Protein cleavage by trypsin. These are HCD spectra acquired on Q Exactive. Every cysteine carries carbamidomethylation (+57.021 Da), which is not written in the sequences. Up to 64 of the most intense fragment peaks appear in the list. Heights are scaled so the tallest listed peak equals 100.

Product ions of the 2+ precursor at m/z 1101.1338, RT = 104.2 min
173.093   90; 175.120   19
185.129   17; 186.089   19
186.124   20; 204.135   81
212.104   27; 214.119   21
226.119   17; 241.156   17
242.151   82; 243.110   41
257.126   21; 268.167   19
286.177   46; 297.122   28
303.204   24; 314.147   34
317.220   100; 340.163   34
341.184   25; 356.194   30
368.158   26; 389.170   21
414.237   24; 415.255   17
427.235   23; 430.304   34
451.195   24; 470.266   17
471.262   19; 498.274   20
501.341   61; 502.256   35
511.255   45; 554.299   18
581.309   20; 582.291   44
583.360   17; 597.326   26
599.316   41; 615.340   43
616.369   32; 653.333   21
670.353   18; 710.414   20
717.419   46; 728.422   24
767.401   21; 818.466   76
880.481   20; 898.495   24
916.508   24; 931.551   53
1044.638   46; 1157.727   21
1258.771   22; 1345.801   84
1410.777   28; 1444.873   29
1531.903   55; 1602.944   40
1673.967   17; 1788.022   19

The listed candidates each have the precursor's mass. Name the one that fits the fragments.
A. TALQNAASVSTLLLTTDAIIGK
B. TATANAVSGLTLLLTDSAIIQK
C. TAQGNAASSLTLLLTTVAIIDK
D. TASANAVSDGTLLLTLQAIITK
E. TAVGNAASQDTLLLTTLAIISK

A
Matched b and y fragment ions: 22 for A, 2 for B, 1 for C, 1 for D and 1 for E.

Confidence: 99%
Marked peaks: 317.220 y3; 173.093 b2; 1345.801 y13; 242.151 internal LQ; 204.135 y2; 818.466 y8; 501.341 y5; 1531.903 y15; 931.551 y9; 286.177 b3; 1044.638 y10; 717.419 y7; 511.255 b5-NH3; 582.291 b6-NH3; 599.316 b6; 243.110 internal QN; 1602.944 y16; 314.147 internal QNA; 430.304 y4; 616.369 y6; 356.194 internal LQN; 1444.873 y14; 414.237 b4; 427.235 internal ALQN; 1258.771 y12; 653.333 b7-NH3; 257.126 internal NAA; 389.170 internal TTDA; 1157.727 y11; 186.124 y2-H2O; 581.309 b6-H2O; 1788.022 y18; 186.089 internal NA; 268.167 b3-H2O; 670.353 b7; 415.255 internal STLL; 185.129 internal AL; 1673.967 y17